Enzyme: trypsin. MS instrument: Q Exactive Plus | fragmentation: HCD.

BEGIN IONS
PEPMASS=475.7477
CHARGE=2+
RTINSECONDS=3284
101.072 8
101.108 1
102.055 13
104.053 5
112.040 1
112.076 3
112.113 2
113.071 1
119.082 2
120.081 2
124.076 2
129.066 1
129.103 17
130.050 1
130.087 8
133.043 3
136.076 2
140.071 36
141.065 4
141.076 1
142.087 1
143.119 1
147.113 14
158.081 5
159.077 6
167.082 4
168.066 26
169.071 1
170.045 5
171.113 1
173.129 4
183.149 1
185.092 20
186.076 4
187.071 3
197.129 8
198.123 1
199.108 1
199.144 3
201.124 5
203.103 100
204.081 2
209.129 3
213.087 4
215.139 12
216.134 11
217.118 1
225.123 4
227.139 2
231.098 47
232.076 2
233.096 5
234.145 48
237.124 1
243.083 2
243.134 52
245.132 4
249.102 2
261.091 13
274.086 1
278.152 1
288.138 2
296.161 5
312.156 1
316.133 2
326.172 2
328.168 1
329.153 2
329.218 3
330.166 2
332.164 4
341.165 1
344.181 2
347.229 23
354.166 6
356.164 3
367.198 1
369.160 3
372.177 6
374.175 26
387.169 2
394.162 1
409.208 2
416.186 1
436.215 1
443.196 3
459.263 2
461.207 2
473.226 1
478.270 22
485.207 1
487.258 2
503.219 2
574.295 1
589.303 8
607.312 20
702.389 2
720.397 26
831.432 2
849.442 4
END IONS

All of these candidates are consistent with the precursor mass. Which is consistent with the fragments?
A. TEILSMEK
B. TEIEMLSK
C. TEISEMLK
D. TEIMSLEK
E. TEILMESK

TEIEMLSK, labeled B.

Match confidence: fairly confident
Alternative assignments: TELEMLSK	doubtful
Explained peaks (top candidate): 101.108 K immonium | 102.055 E immonium | 104.053 M immonium | 129.103 y1-18 | 130.087 y1-17 | 147.113 y1 | 173.129 LS-28 internal | 201.124 LS internal | 203.103 a2 | 213.087 b2-18 | 215.139 EI-28 internal | 216.134 y2-18 | 217.118 y2-17 | 225.123 EI-18 internal | 231.098 b2 | 233.096 EM-28 internal | 234.145 y2 | 243.134 EI internal | 245.132 ML internal | 261.091 EM internal | 326.172 b3-18 | 329.218 y3-18 | 332.164 MLS internal | 344.181 b3 | 347.229 y3 | 354.166 EIE-18 internal | 356.164 IEM-18 internal | 372.177 EIE internal | 374.175 IEM internal | 461.207 EMLS internal | 473.226 b4 | 478.270 y4 | 487.258 IEML internal | 503.219 EIEM internal | 589.303 y5-18 | 607.312 y5 | 702.389 y6-18 | 720.397 y6 | 831.432 y7-18 | 849.442 y7